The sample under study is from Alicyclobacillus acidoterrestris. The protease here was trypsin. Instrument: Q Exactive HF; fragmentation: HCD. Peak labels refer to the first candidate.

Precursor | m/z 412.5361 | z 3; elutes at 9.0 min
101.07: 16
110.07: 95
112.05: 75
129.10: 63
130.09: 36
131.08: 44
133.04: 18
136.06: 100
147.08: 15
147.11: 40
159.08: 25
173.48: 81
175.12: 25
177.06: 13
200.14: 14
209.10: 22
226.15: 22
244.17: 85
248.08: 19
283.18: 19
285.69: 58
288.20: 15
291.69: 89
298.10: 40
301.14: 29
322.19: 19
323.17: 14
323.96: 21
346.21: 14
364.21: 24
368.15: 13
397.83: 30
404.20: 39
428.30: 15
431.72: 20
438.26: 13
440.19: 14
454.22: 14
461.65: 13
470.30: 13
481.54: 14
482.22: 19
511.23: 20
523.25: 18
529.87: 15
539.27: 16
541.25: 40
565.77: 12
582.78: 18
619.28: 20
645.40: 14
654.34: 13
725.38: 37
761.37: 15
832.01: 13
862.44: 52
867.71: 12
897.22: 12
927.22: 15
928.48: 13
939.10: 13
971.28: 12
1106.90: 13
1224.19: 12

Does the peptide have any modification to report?
Yes, the peptide carries carbamidomethylation on C9.

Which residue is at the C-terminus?
Lysine [K].

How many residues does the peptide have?
The peptide is 11 residues long.

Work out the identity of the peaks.
imm Q 101.07 | imm H 110.07 | y1-H2O 129.10 | y1-NH3 130.09 | a2 131.08 | imm C(cam) 133.04 | y1 147.11 | b2 159.08 | y2-H2O 226.15 | y2 244.17 | internal HAI 322.19 | y3 404.20 | y7++ 431.72 | internal SSQH 440.19 | internal AIHC[+57.0215] 482.22 | b5 511.23 | y9++ 539.27 | y4 541.25 | y10++ 582.78 | y5 654.34 | y6 725.38 | y7 862.44

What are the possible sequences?
ASSQHAIHC[+57.0215]PK
Certainty: 99%

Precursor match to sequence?
We calculate m/z 412.5365, so the error is -1.0 ppm.

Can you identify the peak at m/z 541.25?
The ion observed at m/z 541.25 is y4. It represents the last 4 residues (HCPK), charge 1+.